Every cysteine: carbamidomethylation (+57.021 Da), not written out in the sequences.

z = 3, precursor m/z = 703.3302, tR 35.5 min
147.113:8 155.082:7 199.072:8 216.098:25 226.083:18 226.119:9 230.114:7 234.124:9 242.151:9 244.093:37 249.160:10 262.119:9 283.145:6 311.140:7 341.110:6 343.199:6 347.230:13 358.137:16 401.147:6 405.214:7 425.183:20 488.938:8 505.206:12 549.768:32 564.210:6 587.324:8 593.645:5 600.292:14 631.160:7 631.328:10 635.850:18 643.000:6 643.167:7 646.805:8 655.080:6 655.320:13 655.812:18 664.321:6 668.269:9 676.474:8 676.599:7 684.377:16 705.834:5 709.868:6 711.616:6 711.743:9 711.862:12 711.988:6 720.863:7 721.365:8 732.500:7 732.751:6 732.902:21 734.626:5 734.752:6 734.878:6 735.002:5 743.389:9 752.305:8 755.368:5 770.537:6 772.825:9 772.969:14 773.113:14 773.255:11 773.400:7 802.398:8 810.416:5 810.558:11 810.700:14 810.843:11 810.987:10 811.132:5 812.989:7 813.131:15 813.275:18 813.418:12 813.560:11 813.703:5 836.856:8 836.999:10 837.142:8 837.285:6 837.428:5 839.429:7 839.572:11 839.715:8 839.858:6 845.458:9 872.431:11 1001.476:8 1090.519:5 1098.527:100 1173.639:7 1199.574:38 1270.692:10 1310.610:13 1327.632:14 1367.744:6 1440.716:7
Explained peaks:
* 147.11 = y1 +K
* 347.23 = y3 +SL
* 743.39 = y6 +CHV
* 872.43 = y7 +E
* 1001.48 = y8 +E
* 1098.53 = y9 +P
* 549.77 = y9++
* 1199.57 = y10 +T
* 600.29 = y10++
* 1327.63 = y11 +Q
* 664.32 = y11++
* 1440.72 = y12 +I
* 720.86 = y12++
* 802.40 = y13++ +Y
* 244.09 = b2 +NE
* 358.14 = b3 +N
* 505.21 = b4 +F
* 668.27 = b5 +Y
* 1310.61 = y11-NH3
* 655.32 = y11-H2O++
* 655.81 = y11-NH3++
* 711.86 = y12-H2O++
* 226.08 = b2-H2O
* 341.11 = b3-NH3
* 216.10 = a2
* 230.11 = int. QT
* 234.12 = int. NF-CO
* 242.15 = int. IQ
* 262.12 = int. NF
* 283.15 = int. FY-CO
* 311.14 = int. FY
* 343.20 = int. IQT
* 405.21 = int. YIQ
* 425.18 = int. NFY
* 752.31 = int. PEECHV
* 721.37 = y12++ M+1
Proposed sequence: NENFYIQTPEECHVSLK
Certainty: very strong, 99%
Theoretical neutral mass: 2106.9681 Da
Intensity explained: 50%
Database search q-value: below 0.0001
From protein: M-phase phosphoprotein 9 (MPHOSPH9, Q99550)
Protein's organism: Homo sapiens

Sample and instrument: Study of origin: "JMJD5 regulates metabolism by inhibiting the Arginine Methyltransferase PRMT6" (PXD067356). Species in the dataset: Homo sapiens and Mus musculus. Conditions of this sample: genotype: JMJD5 wild type. The digestion used trypsin. Spectra were recorded on Orbitrap Fusion Lumos using HCD fragmentation.